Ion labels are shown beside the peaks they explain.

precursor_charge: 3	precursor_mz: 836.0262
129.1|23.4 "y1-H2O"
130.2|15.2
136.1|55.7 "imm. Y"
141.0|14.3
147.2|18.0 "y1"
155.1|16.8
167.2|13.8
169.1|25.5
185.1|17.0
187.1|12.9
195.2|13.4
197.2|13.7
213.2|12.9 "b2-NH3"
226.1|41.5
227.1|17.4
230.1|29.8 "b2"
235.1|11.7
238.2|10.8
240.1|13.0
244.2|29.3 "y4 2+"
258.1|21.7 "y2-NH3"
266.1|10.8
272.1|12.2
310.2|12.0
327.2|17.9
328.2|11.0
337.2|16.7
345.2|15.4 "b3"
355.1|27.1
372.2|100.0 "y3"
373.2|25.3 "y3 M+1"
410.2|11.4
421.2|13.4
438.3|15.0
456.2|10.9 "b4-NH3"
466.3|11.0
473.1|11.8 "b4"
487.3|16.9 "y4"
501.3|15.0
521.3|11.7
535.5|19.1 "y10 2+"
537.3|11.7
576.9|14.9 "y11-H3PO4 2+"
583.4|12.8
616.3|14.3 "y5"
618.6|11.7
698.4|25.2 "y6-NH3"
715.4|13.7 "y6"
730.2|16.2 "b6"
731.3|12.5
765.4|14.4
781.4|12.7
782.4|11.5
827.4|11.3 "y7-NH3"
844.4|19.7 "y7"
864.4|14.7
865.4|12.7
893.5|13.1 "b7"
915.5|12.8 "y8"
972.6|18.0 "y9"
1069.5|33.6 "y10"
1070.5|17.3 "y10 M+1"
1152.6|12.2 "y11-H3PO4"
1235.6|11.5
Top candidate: TQDQQEYYVTT(+79.97)PGAEVEDPQK
Confidence in the match: 0.85
Alternative assignments: TQDQQEYYVT(+79.97)TPGAEVEDPQK, 0.10
The fragments leave the site open.
Modifications: phosphorylation on T11; Chemical formula: C104H157N26O44P; Mass error: -0.7 ppm; Matched intensity: 53%; Taxon: Mus musculus; Order taken from the database: T1-Q2, Q5-E6, Y8-T11, P19-Q20

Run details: Species: Mus musculus. The instrument used was Orbitrap Fusion Lumos. Expect fragment mass errors of up to 0.5 m/z.